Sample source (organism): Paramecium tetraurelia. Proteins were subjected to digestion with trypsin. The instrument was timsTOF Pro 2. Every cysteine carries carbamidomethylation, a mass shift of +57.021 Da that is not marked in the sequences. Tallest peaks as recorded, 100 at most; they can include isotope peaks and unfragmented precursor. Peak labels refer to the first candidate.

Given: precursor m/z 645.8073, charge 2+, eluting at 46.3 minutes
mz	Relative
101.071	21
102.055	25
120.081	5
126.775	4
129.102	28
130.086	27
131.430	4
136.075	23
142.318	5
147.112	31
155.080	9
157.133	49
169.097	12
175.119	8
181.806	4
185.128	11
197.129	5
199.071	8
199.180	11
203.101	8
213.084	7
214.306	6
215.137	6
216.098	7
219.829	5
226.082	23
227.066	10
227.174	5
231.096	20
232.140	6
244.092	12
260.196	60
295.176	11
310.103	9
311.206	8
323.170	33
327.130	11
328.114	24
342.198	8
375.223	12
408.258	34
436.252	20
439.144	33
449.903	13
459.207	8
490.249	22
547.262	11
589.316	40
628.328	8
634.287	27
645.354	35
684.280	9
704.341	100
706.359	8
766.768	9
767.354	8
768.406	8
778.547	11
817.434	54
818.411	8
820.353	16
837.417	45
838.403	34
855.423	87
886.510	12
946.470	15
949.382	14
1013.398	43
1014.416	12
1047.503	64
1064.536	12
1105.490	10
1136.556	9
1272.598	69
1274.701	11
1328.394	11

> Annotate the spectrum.
704.341 = y6, 260.196 = y2, 817.434 = y7, 1013.398 = b9-H2O, 589.316 = y5, 147.112 = y1, 129.102 = y1-H2O, 130.086 = y1-NH3, 102.055 = Imm-E, 328.114 = b3-NH3, 226.082 = b2-H2O, 490.249 = y4, 101.071 = a1, 946.470 = y8, 375.223 = y3, 244.092 = b2, 327.130 = b3-H2O, 227.066 = b2-NH3, 684.280 = b6-H2O, 459.207 = int. DTEL, 216.098 = a2

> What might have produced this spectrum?
QDTELDVDDLK - firm, 99%

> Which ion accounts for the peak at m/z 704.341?
m/z 704.341 is labelled y6, which refers to the last 6 residues (DVDDLK), charge 1+.

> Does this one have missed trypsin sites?
It has none.

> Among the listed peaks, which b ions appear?
b2.

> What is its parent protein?
pyruvate, phosphate dikinase (GSPATT00012163001, A0D0P4), residues 27 to 37.